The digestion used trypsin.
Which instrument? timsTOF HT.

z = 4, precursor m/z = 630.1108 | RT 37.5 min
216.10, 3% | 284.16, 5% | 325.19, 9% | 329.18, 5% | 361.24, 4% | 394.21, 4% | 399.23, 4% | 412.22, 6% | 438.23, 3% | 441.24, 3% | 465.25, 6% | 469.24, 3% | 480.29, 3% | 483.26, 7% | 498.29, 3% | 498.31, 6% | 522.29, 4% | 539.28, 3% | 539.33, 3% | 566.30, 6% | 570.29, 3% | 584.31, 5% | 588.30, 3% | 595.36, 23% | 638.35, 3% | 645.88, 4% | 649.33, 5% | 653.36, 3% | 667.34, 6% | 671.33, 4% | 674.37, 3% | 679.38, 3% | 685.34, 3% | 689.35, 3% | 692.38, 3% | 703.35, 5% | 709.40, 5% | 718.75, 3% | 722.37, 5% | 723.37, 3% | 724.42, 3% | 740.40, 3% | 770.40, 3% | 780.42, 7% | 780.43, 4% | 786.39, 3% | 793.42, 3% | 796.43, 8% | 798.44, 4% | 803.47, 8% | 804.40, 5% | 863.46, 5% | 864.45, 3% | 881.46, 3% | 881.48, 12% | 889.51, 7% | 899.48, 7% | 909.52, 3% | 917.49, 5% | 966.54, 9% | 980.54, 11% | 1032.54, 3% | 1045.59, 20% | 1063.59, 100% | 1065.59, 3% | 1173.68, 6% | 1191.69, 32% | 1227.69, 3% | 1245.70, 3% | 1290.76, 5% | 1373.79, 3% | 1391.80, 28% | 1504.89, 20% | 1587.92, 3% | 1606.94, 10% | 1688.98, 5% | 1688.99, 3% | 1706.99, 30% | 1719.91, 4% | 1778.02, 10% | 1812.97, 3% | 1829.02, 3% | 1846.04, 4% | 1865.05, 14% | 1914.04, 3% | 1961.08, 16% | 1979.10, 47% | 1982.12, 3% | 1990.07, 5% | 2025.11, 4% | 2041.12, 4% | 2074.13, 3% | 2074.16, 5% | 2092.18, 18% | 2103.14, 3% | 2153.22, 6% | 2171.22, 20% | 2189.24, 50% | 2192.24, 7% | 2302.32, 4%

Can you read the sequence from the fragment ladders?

Precursor (4+) at m/z 630.1108: neutral mass 2516.414 Da.

y fragments, read from the C-terminus, starting with one water and one proton (19.018):
y(n) 361.24: +342.22 = a gap of unknown composition
y(n) 498.31: +137.07 = H
y(n) 595.36: +97.05 = P
y(n) 709.40: +114.04 = N
y(n) 796.43: +87.03 = S
y(n) 909.52: +113.09 = L/I
y(n) 966.54: +57.02 = G
y(n) 1063.59: +97.05 = P
y(n) 1191.69: +128.10 = K
y(n) 1290.76: +99.07 = V
y(n) 1391.80: +101.04 = T
y(n) 1504.89: +113.09 = L/I
y(n) 1706.99: +202.10 = perhaps T + T
y(n) 1778.02: +71.03 = A
y(n) 1865.05: +87.03 = S
y(n) 1979.10: +114.05 = N
y(n) 2092.18: +113.08 = L/I
y(n) 2189.24: +97.06 = P
y(n) 2302.32: +113.08 = L/I
Last y ion to MH+: 215.10 = a gap that fits N + T, or Q + S (order open)

The b-ion series, read from the N-terminus, with a start of 1.007 (one proton):
b2 216.10: +215.09 = a gap that fits N + T, or Q + S (order open)
b3 329.18: +113.08 = L/I
b(n) 653.36: +324.18 = a gap of unknown composition
b(n) 740.40: +87.04 = S

What the steps support is (215.09 Da)LPLNSA(202.10 Da)LTVKPGLSNPH(342.22 Da); they leave the rest open. Mass does not tell L from I, so L stands for either.

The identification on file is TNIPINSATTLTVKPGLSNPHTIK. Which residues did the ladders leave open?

TN accounts for the 215.09 gap (calc. 215.091).
TT accounts for the 202.10 gap (calc. 202.095).
TIK accounts for the 342.22 gap (calc. 342.227).
Calculated mass 2516.396 Da; observed 2516.414 Da.

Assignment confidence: secure, 99%
Fragment annotation: y3 (361.24); y4 (498.31); y5 (595.36); y6 (709.40); y7 (796.43); y8 (909.52); y9 (966.54); y10 (1063.59); y11 (1191.69); y12 (1290.76); y12 2+ (645.88); y13 (1391.80); y14 (1504.89); y15 2+ (803.47); y16 (1706.99); y17 (1778.02); y17 2+ (889.51); y18 (1865.05); y19 (1979.10); y20 (2092.18); y21 (2189.24); y22 (2302.32); b2 (216.10); b3 (329.18); b6 (653.36); b7 (740.40); y6-NH3 (692.38); y10-H2O (1045.59); y11-H2O (1173.68); y13-H2O (1373.79); y15-H2O (1587.92); y16-H2O (1688.98); y19-H2O (1961.08); y20-H2O (2074.16); y21-H2O (2171.22); b5-NH3 (522.29); b7-NH3 (723.37); b8-H2O (793.42); NIP internal (325.19); PINS internal (412.22); PGLSN internal (469.24); PINSA internal (483.26); PGLSNP internal (566.30); PINSAT internal (584.31)